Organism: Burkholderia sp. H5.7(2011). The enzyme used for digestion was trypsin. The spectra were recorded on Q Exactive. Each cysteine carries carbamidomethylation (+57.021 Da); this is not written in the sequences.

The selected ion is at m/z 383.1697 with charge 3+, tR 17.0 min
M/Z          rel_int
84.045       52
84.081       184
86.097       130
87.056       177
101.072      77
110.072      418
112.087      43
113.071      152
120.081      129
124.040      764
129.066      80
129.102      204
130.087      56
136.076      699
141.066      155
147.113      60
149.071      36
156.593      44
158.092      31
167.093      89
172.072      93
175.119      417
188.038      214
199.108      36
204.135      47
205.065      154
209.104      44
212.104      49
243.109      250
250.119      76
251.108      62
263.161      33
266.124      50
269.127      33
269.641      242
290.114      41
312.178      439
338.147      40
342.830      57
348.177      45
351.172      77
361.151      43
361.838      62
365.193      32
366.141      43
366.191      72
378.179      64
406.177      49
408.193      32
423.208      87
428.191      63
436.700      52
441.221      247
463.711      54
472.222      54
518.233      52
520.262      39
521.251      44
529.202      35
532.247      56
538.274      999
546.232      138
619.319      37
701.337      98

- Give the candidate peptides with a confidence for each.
  GM(ox)AGNYPEHR
Match confidence: 99%

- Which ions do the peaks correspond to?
  538.274 = y4 | 136.076 = imm(Y) | 312.178 = y2 | 110.072 = imm(H) | 175.119 = y1 | 243.109 = internal-AGN | 441.221 = y3 | 269.641 = y4++ | 87.056 = imm(N) | 141.066 = b2-CH4SO | 205.065 = b2 | 546.232 = b6-CH4SO | 701.337 = y5 | 172.072 = internal-GN | 423.208 = y3-H2O | 129.066 = internal-AG | 351.172 = y5++ | 101.072 = internal-AG-CO | 428.191 = y7-NH3++ | 361.838 = precursor-CH4SO+++ | 472.222 = y8++ | 463.711 = y8-NH3++ | 436.700 = y7++ | 84.045 = imm(E-H2O) | 212.104 = b3-CH4SO | 521.251 = y4-NH3 | 156.593 = y2++ | 112.087 = imm(R-NH3) | 520.262 = y4-H2O | 269.127 = b4-CH4SO | 408.193 = y6++ | 158.092 = y1-NH3

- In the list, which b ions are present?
  b2.